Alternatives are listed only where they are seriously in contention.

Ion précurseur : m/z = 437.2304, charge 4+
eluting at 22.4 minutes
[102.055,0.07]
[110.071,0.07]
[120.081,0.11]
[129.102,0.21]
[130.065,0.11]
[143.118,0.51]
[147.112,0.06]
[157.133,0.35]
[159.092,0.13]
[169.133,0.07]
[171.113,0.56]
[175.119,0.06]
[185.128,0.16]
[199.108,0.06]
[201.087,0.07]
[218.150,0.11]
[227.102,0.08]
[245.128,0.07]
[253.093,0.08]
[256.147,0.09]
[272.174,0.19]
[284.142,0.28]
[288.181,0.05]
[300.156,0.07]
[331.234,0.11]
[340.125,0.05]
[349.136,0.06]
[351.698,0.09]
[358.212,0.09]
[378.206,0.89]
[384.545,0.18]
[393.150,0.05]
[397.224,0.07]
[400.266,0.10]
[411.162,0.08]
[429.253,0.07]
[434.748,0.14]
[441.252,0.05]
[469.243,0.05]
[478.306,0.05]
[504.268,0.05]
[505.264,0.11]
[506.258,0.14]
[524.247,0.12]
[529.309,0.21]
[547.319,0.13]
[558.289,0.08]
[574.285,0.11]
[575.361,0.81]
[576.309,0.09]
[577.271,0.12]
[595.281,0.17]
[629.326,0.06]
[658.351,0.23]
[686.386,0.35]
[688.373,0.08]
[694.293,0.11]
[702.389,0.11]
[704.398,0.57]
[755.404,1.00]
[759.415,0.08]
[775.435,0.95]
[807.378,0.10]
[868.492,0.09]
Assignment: AIDHSAPWLPEEKPR
Est. probability: 0.99
Monoisotopic mass: 1744.8897 Da | Error: +1.6 ppm | Protein match: Queuine tRNA-ribosyltransferase (tgt, B2UMR2) | Residues: 234-248 | Species: Akkermansia muciniphila | Order not shown by the fragments: A1-I2, H4-S5, P7-W8
Ions assigned: 755.404 is y_6+; 378.206 is y_6++; 157.133 is a_2+; 658.351 is y_5+; 529.309 is y_4+; 272.174 is y_2+; 384.545 is y_9+++; 595.281 is b_6+; 185.128 is b_2+; 434.748 is y_7++; 159.092 is immonium W; 577.271 is b_6-H2O+; 524.247 is b_5+; 400.266 is y_3+; 868.492 is y_7+; 576.309 is y_9++; 411.162 is internal-DHSA; 110.071 is immonium H; 102.055 is immonium E; 397.224 is internal-PWL; 300.156 is b_3+; 175.119 is y_1+; 340.125 is internal-DHS
Probable second peptide in the scan: VAEPFLAK/2 at m/z 437.76, with 147.112 is y_1+; 171.113 is b_2+; 218.150 is y_2+; 331.234 is y_3+; 478.306 is y_4+; 704.398 is y_6+; 775.435 is y_7+

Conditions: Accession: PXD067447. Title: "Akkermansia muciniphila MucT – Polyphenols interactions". The sample under study is from Akkermansia muciniphila ATCC BAA-835. Experimental condition: strain: MucT (ATCC BAA-835); material: cells; medium: basal medium; treatment: vehicle control; time: 21 h. Proteolysis was carried out with trypsin. Precursors were fragmented using HCD; instrument: Orbitrap Exploris 480.